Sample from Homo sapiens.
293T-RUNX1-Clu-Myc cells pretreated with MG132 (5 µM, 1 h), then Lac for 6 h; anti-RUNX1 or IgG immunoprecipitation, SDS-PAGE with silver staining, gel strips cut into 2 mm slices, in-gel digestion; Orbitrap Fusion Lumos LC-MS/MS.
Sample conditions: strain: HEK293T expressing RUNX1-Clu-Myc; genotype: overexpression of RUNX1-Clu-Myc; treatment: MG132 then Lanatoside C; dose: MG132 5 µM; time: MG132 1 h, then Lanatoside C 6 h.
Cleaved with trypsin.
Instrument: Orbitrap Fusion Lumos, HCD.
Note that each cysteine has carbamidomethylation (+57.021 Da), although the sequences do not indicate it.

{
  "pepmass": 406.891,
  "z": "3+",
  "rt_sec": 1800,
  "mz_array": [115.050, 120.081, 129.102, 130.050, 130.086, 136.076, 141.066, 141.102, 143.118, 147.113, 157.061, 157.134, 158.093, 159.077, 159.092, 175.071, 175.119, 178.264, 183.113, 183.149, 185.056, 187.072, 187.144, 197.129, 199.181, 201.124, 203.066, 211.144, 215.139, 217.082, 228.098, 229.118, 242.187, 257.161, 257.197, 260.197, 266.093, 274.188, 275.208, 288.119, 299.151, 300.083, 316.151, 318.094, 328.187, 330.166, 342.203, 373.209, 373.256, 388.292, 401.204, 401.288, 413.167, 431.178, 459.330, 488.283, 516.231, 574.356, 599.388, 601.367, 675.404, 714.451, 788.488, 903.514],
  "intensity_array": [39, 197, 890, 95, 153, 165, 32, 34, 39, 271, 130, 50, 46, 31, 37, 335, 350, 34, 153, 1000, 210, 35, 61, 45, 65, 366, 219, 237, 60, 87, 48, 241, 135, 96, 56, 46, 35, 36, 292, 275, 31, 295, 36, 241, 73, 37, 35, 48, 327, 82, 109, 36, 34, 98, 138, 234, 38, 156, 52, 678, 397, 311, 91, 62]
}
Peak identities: 147.113: y1; 903.514: y9; 229.118: b2; 316.151: b3; 129.102: y1-H2O; 130.086: y1-NH3; 201.124: a2
Possible peptides:
  DLSETASALLAK, probability 45%
Neutral mass: 1217.651 Da